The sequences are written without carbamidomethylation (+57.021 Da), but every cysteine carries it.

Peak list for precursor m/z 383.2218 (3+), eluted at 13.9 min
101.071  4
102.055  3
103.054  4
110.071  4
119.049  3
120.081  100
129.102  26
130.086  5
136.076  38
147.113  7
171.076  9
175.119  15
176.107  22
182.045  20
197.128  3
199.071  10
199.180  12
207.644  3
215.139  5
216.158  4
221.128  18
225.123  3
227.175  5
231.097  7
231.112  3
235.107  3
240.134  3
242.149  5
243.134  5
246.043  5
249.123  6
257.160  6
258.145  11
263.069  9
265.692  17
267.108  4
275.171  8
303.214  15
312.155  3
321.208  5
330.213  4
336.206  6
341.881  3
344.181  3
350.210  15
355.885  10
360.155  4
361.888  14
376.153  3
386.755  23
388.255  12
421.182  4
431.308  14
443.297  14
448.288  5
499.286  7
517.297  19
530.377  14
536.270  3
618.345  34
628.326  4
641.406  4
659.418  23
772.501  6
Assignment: DM(+15.99)LLEVKKR (prob. 99%)
Calculated mass: 1146.6431 Da | Precursor mass error: +0.4 ppm | Cleavages seen: 7 of 8 | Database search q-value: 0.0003 | Source protein: Hexokinase-1 (HK1, P19367) | Residues: 482-490 | Taxon: Homo sapiens | Neutral mass: 1146.644 Da | Order not shown by the fragments: D1-M2
Fragment annotation:
175.12  y1
303.21  y2
431.31  y3
216.16  y3++
530.38  y4
265.69  y4++
659.42  y5
330.21  y5++
772.50  y6
386.76  y6++
443.30  y7++
263.07  b2
376.15  b3
207.64  y3-NH3++
641.41  y5-H2O
321.21  y5-H2O++
199.07  b2-CH4SO
312.16  b3-CH4SO
361.89  parent-CH4SO+++
102.06  immonium E

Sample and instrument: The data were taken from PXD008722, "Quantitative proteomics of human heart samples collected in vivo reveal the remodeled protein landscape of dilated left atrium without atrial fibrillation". Species of origin: Homo sapiens. Proteolytic enzyme: trypsin. MS/MS on Q Exactive, fragmentation by HCD.